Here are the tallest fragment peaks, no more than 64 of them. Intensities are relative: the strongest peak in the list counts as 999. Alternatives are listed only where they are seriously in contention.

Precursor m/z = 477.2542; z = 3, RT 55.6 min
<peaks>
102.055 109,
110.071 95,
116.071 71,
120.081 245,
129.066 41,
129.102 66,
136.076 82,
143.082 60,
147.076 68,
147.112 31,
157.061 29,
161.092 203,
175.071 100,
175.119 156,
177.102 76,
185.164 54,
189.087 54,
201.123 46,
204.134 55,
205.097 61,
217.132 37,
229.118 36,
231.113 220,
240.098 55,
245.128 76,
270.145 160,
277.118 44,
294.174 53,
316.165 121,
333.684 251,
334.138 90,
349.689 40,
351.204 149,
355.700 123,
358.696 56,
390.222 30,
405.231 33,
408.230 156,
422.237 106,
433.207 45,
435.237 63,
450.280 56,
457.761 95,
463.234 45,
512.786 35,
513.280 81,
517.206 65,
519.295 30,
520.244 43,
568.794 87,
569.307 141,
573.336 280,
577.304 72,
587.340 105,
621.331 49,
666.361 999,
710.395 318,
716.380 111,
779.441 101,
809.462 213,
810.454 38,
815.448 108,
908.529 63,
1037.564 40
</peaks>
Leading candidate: TSGFEVVHGLLDR
Conf.: very high
PTMs: none; Formula: C63H100N18O20; Share of listed intensity explained: 31%; Bond coverage: 7 of 12; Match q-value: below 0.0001; Species: Sordaria macrospora; Observed mass: 1428.741 Da; Order taken from the database: T1-S2, G3-F4, G9-D12
Annotation: y_1 (175.12), y_5 (573.34), y_6 (710.40), y_6^2+ (355.70), y_7 (809.46), y_7^2+ (405.23), y_8 (908.53), y_9 (1037.56), y_9^2+ (519.30), y_11^2+ (621.33), b_2 (189.09), a_2 (161.09), int(GFE) (334.14), int(GFEV) (433.21), immonium E (102.06), immonium H (110.07), immonium F (120.08)
Likely also present: SSLPFAFGK, charge 2, m/z 477.26; its peaks: y_1 (147.11), b_2 (175.07), y_2 (204.13), y_3 (351.20), y_4 (422.24), y_5 (569.31), y_6 (666.36), y_7 (779.44)

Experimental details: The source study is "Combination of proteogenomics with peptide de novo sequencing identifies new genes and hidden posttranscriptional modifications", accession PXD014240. Sample source (organism): Sordaria macrospora. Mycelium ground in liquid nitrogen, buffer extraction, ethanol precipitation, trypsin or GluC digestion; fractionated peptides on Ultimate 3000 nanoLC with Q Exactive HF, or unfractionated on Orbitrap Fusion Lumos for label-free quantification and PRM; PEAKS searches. Enzymatic digestion was performed using trypsin.